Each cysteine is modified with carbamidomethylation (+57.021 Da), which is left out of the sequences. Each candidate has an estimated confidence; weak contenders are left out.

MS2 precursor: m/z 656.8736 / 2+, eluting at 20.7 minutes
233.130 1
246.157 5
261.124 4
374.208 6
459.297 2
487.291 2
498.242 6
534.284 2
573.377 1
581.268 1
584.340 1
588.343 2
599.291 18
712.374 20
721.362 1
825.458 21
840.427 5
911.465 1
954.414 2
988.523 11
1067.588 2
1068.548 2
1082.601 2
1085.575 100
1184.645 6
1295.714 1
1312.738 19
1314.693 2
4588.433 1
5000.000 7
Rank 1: KVPYIITHDAR, 0.35 / KVPYILTHDAR, 0.30 / KVPYLLTHDAR, 0.30
Peak annotations, assuming the first: y2 +AR = 246.16, y4 +HD = 498.24, y5 +T = 599.29, y6 +I = 712.37, y7 +I = 825.46, y8 +Y = 988.52, y9 +P = 1085.58, y10 +V = 1184.65, b9 = 1067.59, y9-17 = 1068.55, y9-18(2+) = 534.28, b5-17 = 584.34, precursor = 1312.74, int PY-28 = 233.13, int PY = 261.12, int PYI = 374.21, int PYII = 487.29, int PYIIT = 588.34

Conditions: The sample was obtained from Adineta vaga. Digestion enzyme: trypsin. The experiment used timsTOF Pro as its mass spectrometer.